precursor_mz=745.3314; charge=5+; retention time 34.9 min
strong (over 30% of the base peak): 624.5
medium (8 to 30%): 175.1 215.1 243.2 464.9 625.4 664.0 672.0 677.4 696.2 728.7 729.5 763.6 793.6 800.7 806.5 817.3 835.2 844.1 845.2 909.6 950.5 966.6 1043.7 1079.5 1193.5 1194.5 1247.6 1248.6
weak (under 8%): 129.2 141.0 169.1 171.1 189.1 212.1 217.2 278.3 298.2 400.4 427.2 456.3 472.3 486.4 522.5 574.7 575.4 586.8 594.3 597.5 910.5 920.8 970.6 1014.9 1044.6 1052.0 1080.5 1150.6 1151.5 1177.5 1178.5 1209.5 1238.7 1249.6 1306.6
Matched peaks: 175.1 [y1]; 464.9 [y7++]; 522.5 [y8++]; 586.8 [y9++]; 672.0 [y11++]; 793.6 [y13++]; 909.6 [y15++]; 966.6 [y16++]; 677.4 [y17+++]; 696.2 [y18+++]; 763.6 [y20+++]; 806.5 [y21+++]; 217.2 [b2]; 817.3 [b7]; 1079.5 [b9]; 1193.5 [b11]; 597.5 [b11++]; 1306.6 [b12]; 189.1 [a2]; 844.1 [y14++ or y22+++]; 1043.7 [y18++ or y8]; 1080.5 [b9 isotope]; 1194.5 [b11 isotope]
Candidate peptides:
1. TDEDRTVM[Oxidation]DGGLESDGPNMTENGLEDESRPQRR (confidence 99%)
Mods: oxidation on M8 | Cleavages seen: 16 of 32 | Species: Homo sapiens | Observed mass: 3721.621 Da | Order taken from the database: T1-D2, E3-V7, M8-D9, S14-D15, M19-T20, E21-N22, G23-L24, E27-R32

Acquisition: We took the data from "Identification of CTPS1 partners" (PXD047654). The analysed material came from Homo sapiens. Sample conditions: strain: HEK293T; material: cells; extract: GFP-Trap immunoprecipitate, on-bead tryptic digest. The proteins were cleaved with trypsin. For these measurements the instrument was Orbitrap Fusion and fragmentation was done by HCD. Fragments were measured at unit resolution, so match them within 0.5 m/z.